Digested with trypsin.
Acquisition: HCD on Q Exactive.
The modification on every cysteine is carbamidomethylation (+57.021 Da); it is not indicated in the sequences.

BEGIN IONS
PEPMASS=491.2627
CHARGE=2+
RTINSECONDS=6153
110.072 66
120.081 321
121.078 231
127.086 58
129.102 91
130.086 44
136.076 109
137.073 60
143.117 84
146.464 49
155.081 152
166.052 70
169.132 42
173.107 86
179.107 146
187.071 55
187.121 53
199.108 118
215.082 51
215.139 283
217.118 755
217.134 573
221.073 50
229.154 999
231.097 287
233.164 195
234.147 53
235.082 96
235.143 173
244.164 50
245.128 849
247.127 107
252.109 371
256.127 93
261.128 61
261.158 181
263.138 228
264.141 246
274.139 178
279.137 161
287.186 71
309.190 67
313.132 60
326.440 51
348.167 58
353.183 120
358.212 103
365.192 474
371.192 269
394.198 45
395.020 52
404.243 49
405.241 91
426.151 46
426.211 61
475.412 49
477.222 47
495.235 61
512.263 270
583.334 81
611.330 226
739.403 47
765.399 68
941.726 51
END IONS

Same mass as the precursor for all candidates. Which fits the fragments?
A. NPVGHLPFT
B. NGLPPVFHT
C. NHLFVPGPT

Best fit: C
Matches (b and y ions) = 0 for A, 0 for B and 8 for C.

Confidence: 99%
Fragment ions:
110.07 → H immonium
120.08 → F immonium
199.11 → y2-H2O
217.12 → y2
235.08 → b2-NH3
252.11 → b2
256.13 → y3-H2O
274.14 → y3
348.17 → b3-NH3
353.18 → y4-H2O
365.19 → b3
371.19 → y4
495.24 → b4-NH3
512.26 → b4
583.33 → a5
611.33 → b5
765.40 → b7